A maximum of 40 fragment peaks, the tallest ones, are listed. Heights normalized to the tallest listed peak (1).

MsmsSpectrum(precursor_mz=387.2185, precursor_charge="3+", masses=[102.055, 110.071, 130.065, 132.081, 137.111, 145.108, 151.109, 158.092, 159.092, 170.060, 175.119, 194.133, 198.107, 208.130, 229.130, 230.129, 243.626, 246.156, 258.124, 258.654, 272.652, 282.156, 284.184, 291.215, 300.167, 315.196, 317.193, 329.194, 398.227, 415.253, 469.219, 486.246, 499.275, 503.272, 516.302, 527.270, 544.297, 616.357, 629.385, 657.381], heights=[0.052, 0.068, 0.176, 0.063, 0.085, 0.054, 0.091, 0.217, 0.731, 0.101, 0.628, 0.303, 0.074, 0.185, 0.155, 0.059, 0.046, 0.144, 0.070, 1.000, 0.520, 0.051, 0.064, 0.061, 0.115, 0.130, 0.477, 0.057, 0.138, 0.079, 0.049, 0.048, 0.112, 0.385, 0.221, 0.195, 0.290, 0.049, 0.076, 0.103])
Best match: (itraq4)-RNELWAAR
Conf.: 99%
Modified residues: an iTRAQ 4-plex tag on the N-terminus | Elemental formula: C48[13C]3H82N17[15N]O13 | Theoretical neutral mass: 1158.6380 Da | Precursor mass error: -3.7 ppm | Backbone bonds with an ion: 7 of 7 | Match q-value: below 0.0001 | Source protein: Probable D-lactate dehydrogenase, mitochondrial (Ldhd, Q7TNG8) | Position in protein: 340-347 | Protein's organism: Mus musculus
Annotation:
y1 175.119
y2 246.156
y3 317.193
y4 503.272
y5 616.357
b1++ 151.109
b2 415.253
b2++ 208.130
b3 544.297
b3++ 272.652
b4 657.381
b4++ 329.194
y1-NH3 158.092
y2-NH3 229.130
y3-NH3 300.167
y4-NH3 486.246
y4-NH3++ 243.626
b2-NH3 398.227
b3-NH3 527.270
a3 516.302
a4 629.385
internal-WA-CO 230.129
internal-WA 258.124
immonium E 102.055
immonium W 159.092
tag ion 145.108

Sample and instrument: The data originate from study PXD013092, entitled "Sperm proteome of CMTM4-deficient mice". The sample material stems from Mus musculus. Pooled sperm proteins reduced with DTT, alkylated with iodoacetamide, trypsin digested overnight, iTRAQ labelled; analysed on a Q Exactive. Sample details: material: sperm; itraq mix: Cmtm4 knockout and wild type. The sample was digested using trypsin. Measurements were performed with Q Exactive as the instrument.